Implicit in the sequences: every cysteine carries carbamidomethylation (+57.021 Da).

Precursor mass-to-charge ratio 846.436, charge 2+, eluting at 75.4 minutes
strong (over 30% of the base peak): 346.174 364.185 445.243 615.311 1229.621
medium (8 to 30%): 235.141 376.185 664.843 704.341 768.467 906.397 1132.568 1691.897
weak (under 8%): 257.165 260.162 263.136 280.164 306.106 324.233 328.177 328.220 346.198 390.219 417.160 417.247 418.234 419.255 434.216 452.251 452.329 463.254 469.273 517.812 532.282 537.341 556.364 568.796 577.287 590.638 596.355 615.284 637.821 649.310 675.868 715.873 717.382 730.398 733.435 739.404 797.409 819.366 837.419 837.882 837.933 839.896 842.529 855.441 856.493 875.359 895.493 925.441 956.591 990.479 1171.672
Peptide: VYTVPLISDWENQK, probability 99%
Modifications: none; Chemical formula: C78H118N18O24; Calculated monoisotopic mass: 1690.8566 Da; Bonds covered: 7 of 13; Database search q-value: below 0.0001; Observed mass: 1690.857 Da; Residues the ladder does not order: V1-Y2, W10-K14
Peak assignments: 235.14 = a2, 263.14 = b2, 346.17 = b3-H2O, 364.19 = b3, 445.24 = b4-H2O, 463.25 = b4, 615.31 = y10++, 664.84 = y11++, 704.34 = y5, 768.47 = b7-H2O, 819.37 = y6, 837.42 = precursor-H2O++, 837.93 = precursor-NH3++, 906.40 = y7, 1132.57 = y9, 1229.62 = y10

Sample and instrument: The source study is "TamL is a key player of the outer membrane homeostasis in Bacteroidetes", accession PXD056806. organism=Flavobacterium johnsoniae. Experimental condition: medium: CYE medium. The peptides result from digestion with trypsin. Data acquired on timsTOF Pro.